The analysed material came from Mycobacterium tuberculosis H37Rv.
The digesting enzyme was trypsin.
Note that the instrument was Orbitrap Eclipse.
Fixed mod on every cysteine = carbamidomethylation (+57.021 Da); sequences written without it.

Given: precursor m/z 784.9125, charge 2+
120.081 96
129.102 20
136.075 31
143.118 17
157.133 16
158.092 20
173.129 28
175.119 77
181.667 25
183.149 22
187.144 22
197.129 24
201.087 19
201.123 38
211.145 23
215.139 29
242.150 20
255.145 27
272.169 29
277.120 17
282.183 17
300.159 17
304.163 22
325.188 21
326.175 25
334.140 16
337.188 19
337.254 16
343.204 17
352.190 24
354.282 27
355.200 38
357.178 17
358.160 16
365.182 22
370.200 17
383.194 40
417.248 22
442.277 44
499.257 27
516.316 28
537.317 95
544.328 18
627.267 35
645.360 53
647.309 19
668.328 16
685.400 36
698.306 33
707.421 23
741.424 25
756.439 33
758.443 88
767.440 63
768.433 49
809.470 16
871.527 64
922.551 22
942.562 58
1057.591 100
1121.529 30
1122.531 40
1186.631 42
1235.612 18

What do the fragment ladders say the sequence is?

The precursor, m/z 784.9125 with charge state 2+, has neutral mass 1567.810 Da.

y ladder (C-terminus first), start = water + proton (19.018):
y1 175.119: +156.101 = R
y2 304.163: +129.044 = E
y3 417.248: +113.085 = L/I
y4 516.316: +99.068 = V
y5 645.360: +129.044 = E
y6 758.443: +113.083 = L/I
y7 871.527: +113.084 = L/I
y8 942.562: +71.035 = A
y9 1057.591: +115.029 = D
y10 1186.631: +129.040 = E
Going from the last y ion to the whole peptide (MH+): 382.19 = an unresolved gap

b series from the N-terminal end, starting value H+ (1.007):
b 383.194: +382.187 = an unresolved gap
b 627.267: +244.073 = a gap, perhaps D + E, or M(+15.99) + P
b 698.306: +71.039 = A

Together the steps give <gap 382.187>EDALLEVLER, with each open stretch written as its mass. Leu and Ile weigh the same, so both are written L.

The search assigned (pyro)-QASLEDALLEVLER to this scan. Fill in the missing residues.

- (pyro)-QASL: calculated 382.185, observed 382.187
The peptide's calculated mass is 1567.809 Da.

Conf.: 99%
What each peak is:
- y1, 175.119
- y2, 304.163
- y3, 417.248
- y4, 516.316
- y5, 645.360
- y6, 758.443
- y7, 871.527
- y8, 942.562
- y9, 1057.591
- y10, 1186.631
- b4, 383.194
- b6, 627.267
- b7, 698.306
- y1-NH3, 158.092
- y6-NH3, 741.424
- b4-H2O, 365.182
- a4, 355.200
- int DAL, 300.159
- int LED, 358.160
Probably mixed in: VAADIAAAALLDTLDAVAAAPVTAR (3+), giving b3 242.150, b4 357.178, y7 685.400, y8 756.439